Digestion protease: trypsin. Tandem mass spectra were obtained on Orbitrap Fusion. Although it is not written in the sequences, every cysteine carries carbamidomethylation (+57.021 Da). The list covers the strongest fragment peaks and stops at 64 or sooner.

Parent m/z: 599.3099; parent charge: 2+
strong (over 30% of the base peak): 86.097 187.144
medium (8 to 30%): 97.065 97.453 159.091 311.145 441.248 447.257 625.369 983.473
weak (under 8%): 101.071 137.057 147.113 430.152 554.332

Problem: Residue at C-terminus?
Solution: K (lysine).

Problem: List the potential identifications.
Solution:
  TLDNEALFFK (secure, 99%)

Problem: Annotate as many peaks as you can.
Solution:
147.113 y1
441.248 y3
554.332 y4
625.369 y5
983.473 y8
187.144 a2
430.152 int. DNEA
86.097 L/I immonium

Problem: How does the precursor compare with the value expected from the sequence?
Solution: The calculated m/z comes out at 599.3111, for an error of -2.1 ppm.

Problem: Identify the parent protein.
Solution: Centromere protein J C-terminal domain-containing protein (CHLRE_06g303200v5, A0A2K3DR82), residues 1723 to 1732.